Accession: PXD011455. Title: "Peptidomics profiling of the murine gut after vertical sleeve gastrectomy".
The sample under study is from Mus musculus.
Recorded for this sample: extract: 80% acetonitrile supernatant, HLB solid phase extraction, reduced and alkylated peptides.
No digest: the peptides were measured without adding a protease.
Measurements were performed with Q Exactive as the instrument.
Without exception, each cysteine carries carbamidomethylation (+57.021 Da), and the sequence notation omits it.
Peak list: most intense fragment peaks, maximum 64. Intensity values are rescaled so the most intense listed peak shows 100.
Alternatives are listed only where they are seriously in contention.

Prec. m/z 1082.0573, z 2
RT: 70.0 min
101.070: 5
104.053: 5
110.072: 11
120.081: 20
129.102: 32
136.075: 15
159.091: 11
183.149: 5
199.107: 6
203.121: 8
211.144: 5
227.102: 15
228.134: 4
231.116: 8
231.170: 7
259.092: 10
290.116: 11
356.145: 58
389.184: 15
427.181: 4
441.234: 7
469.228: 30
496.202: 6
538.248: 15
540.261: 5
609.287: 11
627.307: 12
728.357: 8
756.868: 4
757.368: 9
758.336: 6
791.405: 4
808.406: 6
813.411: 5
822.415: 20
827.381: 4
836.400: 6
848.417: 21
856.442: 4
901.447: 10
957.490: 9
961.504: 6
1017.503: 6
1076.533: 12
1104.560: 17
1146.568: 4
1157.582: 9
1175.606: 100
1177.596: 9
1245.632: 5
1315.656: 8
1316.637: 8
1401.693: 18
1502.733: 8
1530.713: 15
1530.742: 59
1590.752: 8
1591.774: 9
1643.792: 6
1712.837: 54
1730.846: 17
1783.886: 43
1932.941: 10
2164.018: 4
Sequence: VDIGGGQTKTFAPEEISAMVL
How sure: very strong
Calculated mass: 2162.0929 Da | Bond coverage: 12 of 20 | Protein match: Endoplasmic reticulum chaperone BiP (Hspa5, P20029) | Taxon: Mus musculus
Assignments: 101.070 imm(Q) | 104.053 imm(M) | 120.081 imm(F) | 199.107 PE-28 internal | 203.121 MV-28 internal | 227.102 PE internal | 228.134 IGG internal | 231.116 MV internal | 231.170 y2 | 259.092 EE internal | 290.116 SAM internal | 356.145 PEE internal | 389.184 SAMV internal | 427.181 APEE internal | 469.228 PEEI internal | 609.287 b7-18 | 627.307 b7 | 728.357 b8 | 756.868 b15-18^2 | 757.368 b15-17^2 | 813.411 b16-18^2 | 822.415 b16^2 | 856.442 b9 | 901.447 b18^2 | 957.490 b10 | 1104.560 b11 | 1157.582 b12-18 | 1175.606 b12 | 1401.693 b14 | 1502.733 a15 | 1530.742 b15 | 1712.837 b17-18 | 1730.846 b17 | 1783.886 b18-18 | 1932.941 b19